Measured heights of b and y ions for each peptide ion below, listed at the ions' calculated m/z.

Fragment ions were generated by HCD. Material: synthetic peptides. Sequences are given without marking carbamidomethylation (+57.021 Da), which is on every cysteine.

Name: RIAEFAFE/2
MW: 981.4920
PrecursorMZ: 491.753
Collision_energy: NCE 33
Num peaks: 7
148.060 44 y1
295.129 35 y2
341.230 2 b3
470.272 21 b4
617.341 39 b5
688.378 100 b6
835.446 25 b7

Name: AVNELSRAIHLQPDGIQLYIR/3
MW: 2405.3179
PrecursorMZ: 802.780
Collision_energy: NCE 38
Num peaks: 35
171.113 18 b2
175.119 34 y1
285.156 9 b3
288.203 8 y2
385.711 6 b7 2+
414.198 7 b4
421.230 6 b8 2+
451.266 10 y3
527.282 3 b5
537.801 4 y9 2+
546.301 29 b10 2+
564.350 9 y4
602.844 4 b11 2+
658.372 2 y11 2+
666.873 6 b12 2+
692.409 19 y5
770.416 16 b7
801.423 2 b15 2+
805.493 3 y6
841.453 35 b8
862.515 83 y7
940.529 2 y16 2+
954.537 85 b9
977.541 19 y8
978.537 8 b18 2+
997.071 4 y17 2+
1061.592 2 y18 2+
1074.594 100 y9
1091.596 19 b10
1118.614 9 y19 2+
1202.653 15 y10
1204.680 8 b11
1315.737 10 y11
1332.738 4 b12
1452.796 2 y12

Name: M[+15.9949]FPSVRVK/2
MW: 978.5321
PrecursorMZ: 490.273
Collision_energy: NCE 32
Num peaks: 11
147.113 3 y1
246.181 2 y2
295.111 10 b2
343.221 19 y6 2+
392.164 1 b3
402.282 2 y3
416.756 2 y7 2+
501.351 2 y4
588.383 8 y5
685.436 100 y6
832.504 4 y7

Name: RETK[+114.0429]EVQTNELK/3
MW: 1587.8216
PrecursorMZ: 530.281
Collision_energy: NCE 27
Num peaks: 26
147.113 19 y1
260.197 34 y2
286.151 7 b2
315.172 11 b4 2+
366.698 9 y6 2+
379.693 40 b5 2+
387.199 15 b3
389.239 4 y3
416.232 19 y7 2+
429.227 57 b6 2+
493.257 23 b7 2+
503.282 18 y4
543.781 8 b8 2+
600.802 3 b9 2+
601.822 3 y9 2+
604.330 86 y5
629.337 12 b4
652.346 1 y10 2+
665.323 21 b10 2+
721.865 5 b11 2+
732.389 100 y6
758.379 40 b5
831.457 33 y7
857.448 13 b6
960.500 10 y8
985.506 3 b7

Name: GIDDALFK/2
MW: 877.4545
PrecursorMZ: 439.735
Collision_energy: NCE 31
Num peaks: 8
147.113 14 y1
171.113 18 b2
286.140 2 b3
294.181 60 y2
407.265 12 y3
478.302 23 y4
593.329 17 y5
708.356 100 y6

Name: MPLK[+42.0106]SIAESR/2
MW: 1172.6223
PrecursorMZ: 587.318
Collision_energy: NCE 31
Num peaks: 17
175.119 3 y1
229.101 7 b2
262.151 18 y2
342.185 17 b3
391.194 5 y3
416.730 4 y7 2+
462.231 14 y4
473.272 7 y8 2+
512.290 11 b4
521.798 100 y9 2+
575.315 12 y5
599.322 3 b5
662.347 64 y6
832.452 48 y7
912.486 2 b8
945.536 33 y8
1042.589 20 y9

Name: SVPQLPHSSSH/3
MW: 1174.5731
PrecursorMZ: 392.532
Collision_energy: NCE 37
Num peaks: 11
156.077 100 y1
187.108 28 b2
243.109 26 y2
277.620 25 y5 2+
326.146 23 y6 2+
330.141 16 y3
417.173 80 y4
554.232 41 y5
651.284 75 y6
764.369 5 y7
892.427 3 y8

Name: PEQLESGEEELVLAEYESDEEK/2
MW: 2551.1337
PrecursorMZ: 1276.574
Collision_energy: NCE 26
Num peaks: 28
227.103 14 b2
276.155 5 y2
355.161 86 b3
405.198 14 y3
468.245 41 b4
520.225 5 y4
597.288 59 b5
607.257 41 y5
684.320 23 b6
736.300 32 y6
870.384 18 b8
899.363 55 y7
999.427 27 b9
1028.406 55 y8
1099.443 82 y9
1128.469 27 b10
1212.527 100 y10
1241.553 36 b11
1311.595 36 y11
1340.622 41 b12
1424.679 18 y12
1453.706 14 b13
1524.743 5 b14
1553.722 9 y13
1653.785 5 b15
1682.764 5 y14
1868.828 9 y16
1955.860 9 y17

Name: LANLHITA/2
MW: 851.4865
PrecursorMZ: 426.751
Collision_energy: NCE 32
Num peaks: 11
185.128 53 b2
191.103 32 y2
275.161 7 b5 2+
299.171 19 b3
412.255 5 b4
441.246 47 y4
549.314 100 b5
554.330 10 y5
662.398 6 b6
668.373 25 y6
739.410 41 y7